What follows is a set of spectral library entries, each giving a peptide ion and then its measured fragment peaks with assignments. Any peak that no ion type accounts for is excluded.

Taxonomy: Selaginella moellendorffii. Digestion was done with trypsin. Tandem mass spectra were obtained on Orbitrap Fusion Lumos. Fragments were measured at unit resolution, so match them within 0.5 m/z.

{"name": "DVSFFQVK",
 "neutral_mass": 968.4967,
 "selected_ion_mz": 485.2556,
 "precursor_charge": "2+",
 "peaks": {"187.1": [10, "a_2"], "215.1": [15, "b_2"], "302.2": [3, "b_3"], "374.5": [3, "y_3"], "378.4": [5, "y_6 2+"], "431.4": [5, "b_4-H2O"], "449.3": [3, "b_4"], "476.5": [45, "prec-H2O 2+"], "521.4": [10, "y_4"], "522.5": [2, "y_4 iso1"], "668.6": [9, "y_5"], "724.6": [2, "b_6"], "755.6": [100, "y_6"], "756.6": [44, "y_6 iso1"], "823.7": [5, "b_7"], "824.7": [2, "b_7 iso1"]}}
Match confidence: 0.99

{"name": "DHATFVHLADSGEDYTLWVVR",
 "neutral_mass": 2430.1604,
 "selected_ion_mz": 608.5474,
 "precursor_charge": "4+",
 "peaks": {"274.3": [8, "y_2"], "373.4": [20, "y_3"], "374.4": [6, "y_3 iso1"], "554.5": [9, "b_10 2+ or b_5-H2O"], "559.5": [100, "y_4"], "560.5": [38, "y_4 iso1"], "572.4": [14, "b_5"], "573.4": [3, "b_5 iso1"], "619.4": [33, "y_10 2+"], "625.4": [10, "b_17 3+"], "671.6": [4, "b_6"], "672.6": [28, "y_5"], "691.2": [20, "b_13 2+"], "720.5": [52, "y_12 2+"], "748.7": [70, "b_14 2+"], "773.7": [18, "y_6"], "774.7": [9, "y_6 iso1"], "830.3": [37, "b_15 2+"], "880.9": [58, "b_16 2+ or y_15 2+"], "928.1": [9, "b_17-H2O 2+"], "937.4": [46, "b_17 2+"]}}
Match confidence: 0.99

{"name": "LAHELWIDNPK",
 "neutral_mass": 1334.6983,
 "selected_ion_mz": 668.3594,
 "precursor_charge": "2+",
 "peaks": {"244.2": [5, "y_2"], "358.3": [7, "y_3"], "451.3": [9, "b_4"], "564.5": [18, "b_5"], "565.6": [7, "b_5 iso1"], "576.4": [79, "y_9 2+"], "586.6": [9, "y_5"], "612.0": [14, "y_10 2+"], "659.1": [100, "prec-H2O 2+"], "772.6": [24, "y_6"], "773.7": [9, "y_6 iso1"], "863.6": [9, "b_7"], "885.7": [31, "y_7"], "886.7": [13, "y_7 iso1"], "978.7": [12, "b_8"], "979.7": [5, "b_8 iso1"], "1014.7": [19, "y_8"], "1015.8": [7, "y_8 iso1"], "1074.8": [5, "b_9-H2O"], "1092.8": [11, "b_9"]}}
Match confidence: 0.99